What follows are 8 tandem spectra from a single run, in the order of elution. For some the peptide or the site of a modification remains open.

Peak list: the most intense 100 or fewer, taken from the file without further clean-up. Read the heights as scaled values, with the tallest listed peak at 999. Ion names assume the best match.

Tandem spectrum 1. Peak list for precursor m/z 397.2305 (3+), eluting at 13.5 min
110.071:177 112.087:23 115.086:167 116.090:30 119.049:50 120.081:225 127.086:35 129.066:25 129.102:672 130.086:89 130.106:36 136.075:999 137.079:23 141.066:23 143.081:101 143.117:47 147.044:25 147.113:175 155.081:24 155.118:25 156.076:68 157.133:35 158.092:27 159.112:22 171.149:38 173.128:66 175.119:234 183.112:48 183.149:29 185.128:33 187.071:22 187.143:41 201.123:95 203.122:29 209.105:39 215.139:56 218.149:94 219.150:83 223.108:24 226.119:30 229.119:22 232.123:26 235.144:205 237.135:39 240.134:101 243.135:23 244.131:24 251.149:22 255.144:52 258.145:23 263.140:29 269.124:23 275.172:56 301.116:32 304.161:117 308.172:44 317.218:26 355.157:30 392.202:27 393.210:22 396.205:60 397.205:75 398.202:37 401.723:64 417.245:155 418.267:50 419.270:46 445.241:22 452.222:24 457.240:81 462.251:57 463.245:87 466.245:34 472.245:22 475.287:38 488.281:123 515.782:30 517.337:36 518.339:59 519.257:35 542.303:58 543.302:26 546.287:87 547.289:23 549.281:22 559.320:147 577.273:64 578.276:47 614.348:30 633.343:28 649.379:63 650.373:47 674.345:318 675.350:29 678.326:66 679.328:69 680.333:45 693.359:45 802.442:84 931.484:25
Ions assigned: y1 (156.076) | y2 (255.144) | y3 (392.202) | y4 (463.245) | y4^2 (232.123) | y6 (633.343) | b6 (614.348) | y2-H2O (237.135) | b3-H2O^2 (155.118) | immonium H (110.071)
Peptide call: KVVTEGIAHVH
ID confidence: 0.40
Precursor neutral mass: 1188.670 Da

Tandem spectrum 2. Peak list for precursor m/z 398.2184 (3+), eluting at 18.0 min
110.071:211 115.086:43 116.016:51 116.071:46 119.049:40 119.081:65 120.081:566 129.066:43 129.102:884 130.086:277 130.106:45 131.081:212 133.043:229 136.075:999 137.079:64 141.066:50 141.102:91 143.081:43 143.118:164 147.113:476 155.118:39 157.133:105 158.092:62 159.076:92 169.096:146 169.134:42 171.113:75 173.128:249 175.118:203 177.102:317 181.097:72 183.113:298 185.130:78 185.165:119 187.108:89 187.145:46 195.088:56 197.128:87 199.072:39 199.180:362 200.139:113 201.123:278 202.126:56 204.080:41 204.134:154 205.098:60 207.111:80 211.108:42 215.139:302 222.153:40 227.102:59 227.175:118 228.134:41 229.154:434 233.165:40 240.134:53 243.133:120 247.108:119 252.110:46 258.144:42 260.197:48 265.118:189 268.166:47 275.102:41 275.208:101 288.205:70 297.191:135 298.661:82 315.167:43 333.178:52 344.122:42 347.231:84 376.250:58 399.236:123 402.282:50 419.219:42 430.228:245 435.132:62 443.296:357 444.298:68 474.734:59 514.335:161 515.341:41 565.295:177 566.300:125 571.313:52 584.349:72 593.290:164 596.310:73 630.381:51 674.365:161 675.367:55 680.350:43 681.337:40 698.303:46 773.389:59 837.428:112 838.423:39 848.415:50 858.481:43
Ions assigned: y1 (147.113) | y2 (275.208) | y4 (443.296) | y4^2 (222.153) | y5 (514.335) | y6 (674.365) | y7 (837.428) | y7^2 (419.219) | b2 (227.175) | y1-H2O (129.102) | y1-NH3 (130.086) | y8-H2O^2 (474.734) | a2 (199.180) | internal APA (240.134) | internal PAK (297.191) | immonium C(cam) (133.043) | immonium Y (136.075) | y1-H2O M+1 (130.106) | immonium Y M+1 (137.079) | y4 M+1 (444.298) | y5 M+1 (515.341) | y6 M+1 (675.367)
Peptide call: LLEYC(cam)APAKK
ID confidence: 0.99
Chemical formula: C54H89N13O15S
Precursor neutral mass: 1191.633 Da

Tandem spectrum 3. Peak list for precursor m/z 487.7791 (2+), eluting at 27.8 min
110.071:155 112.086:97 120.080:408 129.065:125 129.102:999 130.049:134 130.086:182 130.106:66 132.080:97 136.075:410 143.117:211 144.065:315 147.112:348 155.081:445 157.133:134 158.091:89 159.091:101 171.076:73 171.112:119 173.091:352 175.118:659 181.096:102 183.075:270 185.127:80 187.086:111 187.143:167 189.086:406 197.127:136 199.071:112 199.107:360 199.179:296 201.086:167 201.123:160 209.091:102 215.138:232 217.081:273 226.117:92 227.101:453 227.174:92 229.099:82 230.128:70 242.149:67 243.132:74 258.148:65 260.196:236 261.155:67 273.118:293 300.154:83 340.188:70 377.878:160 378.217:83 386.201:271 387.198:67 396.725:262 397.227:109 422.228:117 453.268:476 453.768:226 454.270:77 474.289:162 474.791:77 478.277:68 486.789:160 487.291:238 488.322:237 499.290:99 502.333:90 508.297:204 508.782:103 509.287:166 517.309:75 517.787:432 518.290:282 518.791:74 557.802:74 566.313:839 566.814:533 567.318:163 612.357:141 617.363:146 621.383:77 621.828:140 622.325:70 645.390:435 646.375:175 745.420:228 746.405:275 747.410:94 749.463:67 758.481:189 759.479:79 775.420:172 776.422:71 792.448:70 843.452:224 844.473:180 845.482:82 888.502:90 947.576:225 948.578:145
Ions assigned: y1 (147.112) | y2 (260.196) | y6 (645.390) | y7 (758.481) | b2 (217.081) | y1-H2O (129.102) | y1-NH3 (130.086) | b2-H2O (199.071) | a2 (189.086) | y1-H2O M+1 (130.106) | y7 M+1 (759.479)
Peptide call: DTISNAILK
ID confidence: 0.45
Not ruled out: ESLQEKLK - 0.10
Precursor neutral mass: 973.544 Da

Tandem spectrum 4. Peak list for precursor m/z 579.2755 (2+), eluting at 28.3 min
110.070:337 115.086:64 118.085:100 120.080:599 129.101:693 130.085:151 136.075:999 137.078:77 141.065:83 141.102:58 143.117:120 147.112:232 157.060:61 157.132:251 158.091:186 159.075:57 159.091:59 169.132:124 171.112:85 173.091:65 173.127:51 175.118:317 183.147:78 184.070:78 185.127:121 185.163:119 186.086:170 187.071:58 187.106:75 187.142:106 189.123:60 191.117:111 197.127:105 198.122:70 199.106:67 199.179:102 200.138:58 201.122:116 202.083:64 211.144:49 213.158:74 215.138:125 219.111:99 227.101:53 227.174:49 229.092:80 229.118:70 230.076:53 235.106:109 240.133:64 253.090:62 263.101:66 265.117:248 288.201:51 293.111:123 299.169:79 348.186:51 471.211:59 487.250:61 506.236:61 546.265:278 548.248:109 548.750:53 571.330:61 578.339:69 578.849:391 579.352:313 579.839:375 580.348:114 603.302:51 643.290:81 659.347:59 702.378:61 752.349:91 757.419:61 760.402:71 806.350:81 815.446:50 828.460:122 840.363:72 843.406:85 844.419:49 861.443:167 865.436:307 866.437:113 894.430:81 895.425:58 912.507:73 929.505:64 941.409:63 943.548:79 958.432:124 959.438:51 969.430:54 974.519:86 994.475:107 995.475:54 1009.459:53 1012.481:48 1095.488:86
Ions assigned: y1 (118.085) | y2 (189.123) | y6 (752.349) | y7 (865.436) | y8 (994.475) | b2 (293.111) | b6 (806.350) | b7 (969.430) | y2-H2O (171.112) | a2 (265.117) | immonium Y (136.075) | immonium Y M+1 (137.078) | y7 M+1 (866.437) | y8 M+1 (995.475)
Peptide call: YEIDREYAV
ID confidence: 0.70
Precursor neutral mass: 1156.536 Da

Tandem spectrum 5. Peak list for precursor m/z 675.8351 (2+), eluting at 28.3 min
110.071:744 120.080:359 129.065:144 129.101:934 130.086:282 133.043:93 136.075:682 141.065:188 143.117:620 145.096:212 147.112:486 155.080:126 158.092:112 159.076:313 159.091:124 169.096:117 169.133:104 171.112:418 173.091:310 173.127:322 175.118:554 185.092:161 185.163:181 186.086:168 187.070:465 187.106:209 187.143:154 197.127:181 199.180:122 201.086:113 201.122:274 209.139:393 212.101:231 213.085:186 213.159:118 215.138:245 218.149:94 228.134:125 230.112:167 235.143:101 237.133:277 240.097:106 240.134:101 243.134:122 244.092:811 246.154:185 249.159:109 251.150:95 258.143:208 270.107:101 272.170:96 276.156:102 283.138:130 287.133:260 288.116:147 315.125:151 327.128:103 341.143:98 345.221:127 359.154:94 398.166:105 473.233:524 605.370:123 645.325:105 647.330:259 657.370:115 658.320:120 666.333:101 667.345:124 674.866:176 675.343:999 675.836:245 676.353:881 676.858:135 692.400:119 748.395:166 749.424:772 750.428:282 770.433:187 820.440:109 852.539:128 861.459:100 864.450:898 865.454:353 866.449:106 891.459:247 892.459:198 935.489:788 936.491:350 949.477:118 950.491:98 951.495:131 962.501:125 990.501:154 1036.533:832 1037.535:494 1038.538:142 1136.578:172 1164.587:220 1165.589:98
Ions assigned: y1 (175.118) | y2 (246.154) | y3 (345.221) | y5 (605.370) | y6 (692.400) | y7 (749.424) | y8 (864.450) | y9 (935.489) | y10 (1036.533) | y12 (1164.587) | y13^2 (647.330) | b2 (187.070) | b3 (244.092) | b4 (315.125) | y1-NH3 (158.092) | b5-H2O (398.166) | a2 (159.076) | a4 (287.133) | internal GAT-H2O (212.101) | internal GAT (230.112) | internal TAD-H2O (270.107) | internal TAD (288.116) | internal EGAT (359.154) | immonium F (120.080) | y7 M+1 (750.428) | y8 M+1 (865.454) | y9 M+1 (936.491) | y10 M+1 (1037.535) | y10 M+2 (1038.538) | y12 M+1 (1165.589)
Peptide call: GEGATADGSFLVAR
ID confidence: 0.99
Chemical formula: C57H91N17O21
Precursor neutral mass: 1349.656 Da

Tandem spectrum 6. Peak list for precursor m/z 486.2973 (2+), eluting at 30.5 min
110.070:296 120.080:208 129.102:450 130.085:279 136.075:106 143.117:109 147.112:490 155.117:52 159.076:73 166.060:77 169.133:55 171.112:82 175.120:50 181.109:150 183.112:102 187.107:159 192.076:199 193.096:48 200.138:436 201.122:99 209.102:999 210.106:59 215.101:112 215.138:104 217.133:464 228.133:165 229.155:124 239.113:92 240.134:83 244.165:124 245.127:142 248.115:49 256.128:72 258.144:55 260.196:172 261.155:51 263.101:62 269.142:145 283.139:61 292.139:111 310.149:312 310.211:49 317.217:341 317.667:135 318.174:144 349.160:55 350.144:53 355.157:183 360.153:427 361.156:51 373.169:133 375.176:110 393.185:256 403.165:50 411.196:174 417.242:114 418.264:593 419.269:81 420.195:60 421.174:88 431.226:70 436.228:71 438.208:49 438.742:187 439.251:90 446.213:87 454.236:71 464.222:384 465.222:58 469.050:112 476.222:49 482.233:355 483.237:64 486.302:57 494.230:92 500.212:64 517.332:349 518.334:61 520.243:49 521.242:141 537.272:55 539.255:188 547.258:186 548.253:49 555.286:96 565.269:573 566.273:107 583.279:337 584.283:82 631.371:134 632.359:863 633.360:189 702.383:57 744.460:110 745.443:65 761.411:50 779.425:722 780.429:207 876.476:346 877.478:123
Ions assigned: y1 (147.112) | y2 (261.155) | y3 (318.174) | y4 (417.242) | y6 (631.371) | y7 (744.460) | b2 (228.133) | y1-H2O (129.102) | y1-NH3 (130.085) | a2 (200.138)
Peptide call: NLITIVGNK
ID confidence: 0.80
Precursor neutral mass: 970.580 Da

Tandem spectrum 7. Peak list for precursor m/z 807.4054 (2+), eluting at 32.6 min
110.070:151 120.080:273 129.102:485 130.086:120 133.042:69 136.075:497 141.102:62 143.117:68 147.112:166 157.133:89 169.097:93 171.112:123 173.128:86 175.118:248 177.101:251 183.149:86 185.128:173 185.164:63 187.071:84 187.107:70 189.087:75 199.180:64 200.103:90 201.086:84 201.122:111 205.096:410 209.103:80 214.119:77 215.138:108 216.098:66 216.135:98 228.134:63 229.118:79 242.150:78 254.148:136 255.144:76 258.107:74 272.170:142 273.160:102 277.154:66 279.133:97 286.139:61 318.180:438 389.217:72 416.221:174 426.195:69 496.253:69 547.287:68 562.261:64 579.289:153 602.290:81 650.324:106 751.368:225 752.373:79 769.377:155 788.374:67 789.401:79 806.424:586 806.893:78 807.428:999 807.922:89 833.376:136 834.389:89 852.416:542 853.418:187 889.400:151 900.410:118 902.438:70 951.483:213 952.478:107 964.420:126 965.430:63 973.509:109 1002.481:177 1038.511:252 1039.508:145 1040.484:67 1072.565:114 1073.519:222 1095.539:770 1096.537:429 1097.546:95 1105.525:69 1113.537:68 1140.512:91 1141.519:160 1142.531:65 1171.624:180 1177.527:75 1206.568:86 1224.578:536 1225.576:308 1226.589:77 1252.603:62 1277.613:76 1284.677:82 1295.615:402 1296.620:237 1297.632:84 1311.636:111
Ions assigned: y1 (175.118) | y2 (272.170) | y4 (416.221) | y5 (579.289) | y6 (650.324) | y7 (751.368) | y8 (852.416) | y9 (951.483) | y10 (1038.511) | y11 (1095.539) | y12 (1224.578) | y13 (1295.615) | b2 (205.096) | b3 (318.180) | b4 (389.217) | y2-NH3 (255.144) | y5-NH3 (562.261) | y12-H2O (1206.568) | y13-H2O (1277.613) | y15-H2O^2 (769.377) | a2 (177.101) | precursor^2 (806.893) | internal LA-CO (157.133) | internal SV-H2O (169.097) | internal VT-CO (173.128) | internal LA (185.128) | internal EG (187.071) | internal SV (187.107) | internal AE (201.086) | internal VT (201.122) | internal AEG (258.107) | immonium F (120.080) | immonium Y (136.075) | y7 M+1 (752.373) | y8 M+1 (853.418) | y10 M+1 (1039.508) | y11 M+1 (1096.537) | y11 M+2 (1097.546) | y12 M+1 (1225.576) | y12 M+2 (1226.589) | y13 M+1 (1296.620) | y13 M+2 (1297.632)
Peptide call: GFLAEGSVTTAYGSPR selected as M+1
ID confidence: 0.99
Chemical formula: C71H109N19O24
Precursor neutral mass: 1612.796 Da (M+1 peak)

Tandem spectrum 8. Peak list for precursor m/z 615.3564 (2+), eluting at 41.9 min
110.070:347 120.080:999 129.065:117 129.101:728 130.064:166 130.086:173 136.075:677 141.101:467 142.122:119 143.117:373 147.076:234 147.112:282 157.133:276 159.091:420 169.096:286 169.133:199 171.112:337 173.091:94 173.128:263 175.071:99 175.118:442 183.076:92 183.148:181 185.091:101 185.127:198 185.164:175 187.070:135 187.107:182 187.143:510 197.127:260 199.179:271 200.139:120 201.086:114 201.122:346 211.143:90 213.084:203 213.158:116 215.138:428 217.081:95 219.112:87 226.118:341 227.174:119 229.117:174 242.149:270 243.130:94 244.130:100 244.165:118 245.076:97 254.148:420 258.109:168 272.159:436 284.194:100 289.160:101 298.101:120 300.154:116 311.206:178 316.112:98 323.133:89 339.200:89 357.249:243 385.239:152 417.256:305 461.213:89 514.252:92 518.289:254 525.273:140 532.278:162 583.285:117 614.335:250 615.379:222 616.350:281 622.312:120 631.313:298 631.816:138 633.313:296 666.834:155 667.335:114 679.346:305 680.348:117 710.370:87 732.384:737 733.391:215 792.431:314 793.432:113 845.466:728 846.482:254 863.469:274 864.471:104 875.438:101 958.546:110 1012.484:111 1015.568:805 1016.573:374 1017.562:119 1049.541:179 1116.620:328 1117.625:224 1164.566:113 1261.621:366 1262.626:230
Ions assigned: y1 (175.118) | y4 (518.289) | y5 (633.313) | y6 (732.384) | y7 (845.466) | y8 (958.546) | y9 (1015.568) | y10 (1116.620) | b2 (215.138) | b3 (272.159) | b4 (385.239) | b2-H2O (197.127) | b3-H2O (254.148) | a2 (187.143) | a3 (244.165) | a4 (357.249) | internal GLI (284.194) | y6 M+1 (733.391) | y9 M+1 (1016.573) | y10 M+1 (1117.625)
Peptide call: ITGLIVDELTR
ID confidence: 0.99
Chemical formula: C54H96N14O18
Precursor neutral mass: 1228.698 Da

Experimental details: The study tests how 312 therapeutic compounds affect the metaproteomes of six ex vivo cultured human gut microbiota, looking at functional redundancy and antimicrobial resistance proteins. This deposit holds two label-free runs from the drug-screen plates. Ex vivo fecal microbiota cultured with drugs; proteins trypsin-digested; label-free nanoLC-MS/MS on C18 tip column, 1 h gradient, Orbitrap Exploris 480, DDA top-15 HCD. Protease for the digest: trypsin. Recorded with HCD fragmentation (instrument: Orbitrap Exploris 480).